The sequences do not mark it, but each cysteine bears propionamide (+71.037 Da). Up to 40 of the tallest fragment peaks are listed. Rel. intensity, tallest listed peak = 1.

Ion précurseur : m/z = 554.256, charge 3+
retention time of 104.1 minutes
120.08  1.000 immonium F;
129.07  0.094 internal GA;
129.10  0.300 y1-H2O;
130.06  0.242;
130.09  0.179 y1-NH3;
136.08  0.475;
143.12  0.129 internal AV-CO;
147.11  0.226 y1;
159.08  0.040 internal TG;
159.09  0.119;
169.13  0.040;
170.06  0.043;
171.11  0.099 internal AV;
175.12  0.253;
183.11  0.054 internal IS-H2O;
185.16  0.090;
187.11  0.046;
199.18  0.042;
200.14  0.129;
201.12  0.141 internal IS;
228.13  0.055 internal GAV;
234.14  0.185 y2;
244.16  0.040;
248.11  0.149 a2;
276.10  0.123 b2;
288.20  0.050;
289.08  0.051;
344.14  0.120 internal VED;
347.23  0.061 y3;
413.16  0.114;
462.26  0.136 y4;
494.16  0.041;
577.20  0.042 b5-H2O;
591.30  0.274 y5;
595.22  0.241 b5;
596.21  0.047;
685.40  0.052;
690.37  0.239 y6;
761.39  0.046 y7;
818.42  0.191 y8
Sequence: TCGFDFTGAVEDISK
Posterior probability: 0.99
Mods: only the fixed ones
Monoisotopic mass: 1659.7450 Da
Explained intensity: 69%
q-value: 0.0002
Protein match: Aspartate aminotransferase, mitochondrial (GOT2, P00505)
Measured neutral mass: 1659.746 Da
Residues whose order the peaks leave open: T1-C2, G3-D5, F6-T7

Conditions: Species of origin: Homo sapiens. Sample conditions: material: brain tissue, Brodmann area 39; extract: sarkosyl-insoluble fraction; clinical group: corticobasal degeneration. Digest: trypsin. MS/MS on Q Exactive HF, fragmentation by HCD.